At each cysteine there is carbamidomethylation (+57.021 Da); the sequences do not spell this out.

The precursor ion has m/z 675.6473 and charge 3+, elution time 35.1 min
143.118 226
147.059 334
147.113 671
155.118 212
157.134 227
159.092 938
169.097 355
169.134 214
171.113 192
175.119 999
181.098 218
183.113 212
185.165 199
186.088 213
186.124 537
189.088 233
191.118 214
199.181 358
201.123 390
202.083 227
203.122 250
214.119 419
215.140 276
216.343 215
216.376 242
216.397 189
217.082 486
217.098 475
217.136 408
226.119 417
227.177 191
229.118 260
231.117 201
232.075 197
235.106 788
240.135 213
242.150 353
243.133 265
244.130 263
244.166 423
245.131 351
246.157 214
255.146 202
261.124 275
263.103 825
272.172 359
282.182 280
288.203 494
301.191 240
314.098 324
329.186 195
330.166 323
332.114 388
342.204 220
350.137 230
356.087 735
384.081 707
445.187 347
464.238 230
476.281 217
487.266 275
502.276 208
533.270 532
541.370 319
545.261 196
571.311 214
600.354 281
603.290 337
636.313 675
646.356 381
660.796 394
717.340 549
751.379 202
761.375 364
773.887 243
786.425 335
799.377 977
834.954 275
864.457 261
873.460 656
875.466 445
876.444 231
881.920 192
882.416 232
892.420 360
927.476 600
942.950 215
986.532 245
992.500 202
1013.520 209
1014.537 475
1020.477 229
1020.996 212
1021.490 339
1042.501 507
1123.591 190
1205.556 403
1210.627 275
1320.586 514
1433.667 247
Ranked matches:
* FDSEILDYDKYCSTLR	99%
Mods: only the fixed ones; Elemental formula: C89H133N21O31S; Error: +0.2 ppm; Cleavages seen: 13 of 15; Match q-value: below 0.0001; Protein: Aconitate hydratase, mitochondrial (EmuJ_000158800, A0A087VZY6); Location: 34-49; Taxon: Echinococcus multilocularis; Measured neutral mass: 2023.920 Da; Order taken from the database: F1-D2, S13-T14
Fragment assignments: y1 (175.12), y3-H2O++ (186.12), a2 (235.11), b2 (263.10), y2 (288.20), internal SEI (330.17), internal ILD (342.20), b3 (350.14), y7++ (464.24), y4 (476.28), y9++ (603.29), y5 (636.31), y10++ (660.80), y11++ (717.34), y12++ (773.89), y6 (799.38), y14++ (881.92), y14++ M+1 (882.42), y7 (927.48), y8 (1042.50), y9 (1205.56), y10 (1320.59), y11 (1433.67)

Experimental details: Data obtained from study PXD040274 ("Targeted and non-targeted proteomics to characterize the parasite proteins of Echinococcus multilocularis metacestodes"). The biological material was derived from Echinococcus multilocularis. The sample: material: metacestode vesicle tissue; method: nanoLC C18, Q Exactive, data-dependent label-free. The sample was digested using trypsin. Peptides were fragmented with HCD.